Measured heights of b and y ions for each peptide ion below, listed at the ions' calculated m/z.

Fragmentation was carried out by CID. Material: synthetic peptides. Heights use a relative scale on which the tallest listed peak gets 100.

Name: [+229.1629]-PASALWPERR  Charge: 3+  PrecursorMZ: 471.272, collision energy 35
[
166.114   50 = y2++
175.119   31 = y1
230.635   16 = y3++
279.161   42 = y4++
327.223   4 = b1
331.220   9 = y2
372.201   42 = y5++
398.260   4 = b2
460.263   19 = y3
464.262   3 = y7++
485.292   7 = b3
507.778   3 = y8++
543.296   4 = y9++
556.329   49 = b4
557.315   78 = y4
619.348   70 = b9++
669.413   100 = b5
743.395   5 = y5
855.493   18 = b6
856.479   8 = y6
1081.588   23 = b8
]

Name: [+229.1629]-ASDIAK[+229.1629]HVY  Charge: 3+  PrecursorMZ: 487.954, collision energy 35
[
182.081   4 = y1
209.608   2 = y3++
281.150   7 = y2
388.239   9 = b2
418.208   46 = y3
423.755   7 = y5++
480.297   72 = y6++
503.266   59 = b3
522.826   100 = b6++
591.356   65 = b7++
616.350   9 = b4
640.890   7 = b8++
687.387   4 = b5
]

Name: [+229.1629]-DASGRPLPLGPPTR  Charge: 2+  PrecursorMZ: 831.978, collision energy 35
[
345.197   3 = b1
416.234   1 = b2
470.272   2 = y4
503.266   1 = b3
527.294   2 = y5
560.288   2 = b4
580.849   1 = y11++
645.872   1 = b11++
659.883   100 = y13++
716.389   6 = b5
737.430   5 = y7
744.922   7 = b13++
813.442   1 = b6
926.526   2 = b7
947.567   19 = y9
1136.662   1 = b9
1193.684   2 = b10
1318.759   1 = y13
1488.837   2 = b13
]

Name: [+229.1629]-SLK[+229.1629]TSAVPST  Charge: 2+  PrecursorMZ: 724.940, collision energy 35
[
304.150   6 = y3
488.316   6 = b5++
510.300   6 = y8++
523.834   39 = b6++
573.368   100 = b7++
621.895   3 = b8++
662.336   1 = y7
665.411   18 = b9++
787.544   1 = b3
888.592   2 = b4
975.624   1 = b5
1046.661   5 = b6
1145.729   22 = b7
]

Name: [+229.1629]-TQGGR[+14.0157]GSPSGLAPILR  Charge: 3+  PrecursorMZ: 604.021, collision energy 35
[
175.119   6 = y1
249.674   2 = y4++
288.203   3 = y2
331.218   6 = b1
372.222   11 = b5++
400.732   5 = b6++
401.287   3 = y3
444.248   7 = b7++
459.276   7 = b2
462.287   18 = y9++
492.775   4 = b8++
498.340   28 = y4
516.298   5 = b3
534.314   3 = y11++
536.291   4 = b9++
564.802   16 = b10++
569.377   23 = y5
573.319   24 = b4
621.344   20 = b11++
647.883   4 = y13++
656.862   100 = b12++
682.461   7 = y6
705.389   26 = b13++
739.482   13 = y7
740.423   34 = y15++
761.931   84 = b14++
800.458   3 = b6
818.473   75 = b15++
826.515   52 = y8
887.490   1 = b7
923.567   22 = y9
1010.599   5 = y10
1067.621   10 = y11
1312.717   2 = b12
]

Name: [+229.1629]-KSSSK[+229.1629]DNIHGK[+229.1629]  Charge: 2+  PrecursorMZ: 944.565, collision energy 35
[
358.265   2 = b1
376.276   38 = y1
488.813   3 = b5++
546.327   10 = b6++
570.356   9 = y3
603.348   1 = b7++
659.890   32 = b8++
683.440   10 = y4
728.420   2 = b9++
756.930   7 = b10++
765.936   2 = y10++
797.483   2 = y5
912.510   8 = y6
1091.646   12 = b6
1205.689   100 = b7
1318.773   26 = b8
1512.854   5 = b10
1530.864   9 = y10
]

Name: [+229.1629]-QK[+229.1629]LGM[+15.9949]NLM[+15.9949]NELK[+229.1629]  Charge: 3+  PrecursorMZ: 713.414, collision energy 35
[
376.276   33 = y1
489.360   22 = y2
516.817   11 = b5++
573.839   11 = b6++
630.381   22 = b7++
703.899   100 = b8++
732.445   22 = y4
760.920   11 = b9++
825.441   33 = b10++
879.481   11 = y5
881.983   11 = b11++
992.565   11 = y6
]

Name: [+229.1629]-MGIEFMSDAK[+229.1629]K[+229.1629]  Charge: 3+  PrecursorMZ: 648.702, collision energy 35
[
361.211   7 = b1
367.270   2 = y2++
376.276   15 = y1
402.789   100 = y3++
418.232   7 = b2
460.302   5 = y4++
503.818   12 = y5++
531.316   9 = b3
569.339   5 = y6++
660.359   13 = b4
707.394   10 = y8++
733.534   3 = y2
763.936   5 = y9++
784.914   13 = b10++
792.447   37 = y10++
804.571   6 = y3
807.427   8 = b5
919.598   2 = y4
938.468   5 = b6
1006.630   4 = y5
1025.500   2 = b7
1137.670   2 = y6
1140.527   41 = b8
1211.564   1 = b9
1284.739   1 = y7
1413.781   1 = y8
]

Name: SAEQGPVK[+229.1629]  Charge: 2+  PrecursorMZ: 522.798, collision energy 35
[
159.076   3 = b2
288.119   13 = b3
315.213   6 = y4++
376.276   58 = y1
379.242   64 = y5++
416.178   33 = b4
443.763   30 = y6++
473.199   50 = b5
475.344   7 = y2
479.282   5 = y7++
570.252   1 = b6
572.397   100 = y3
629.418   95 = y4
669.320   19 = b7
757.477   10 = y5
]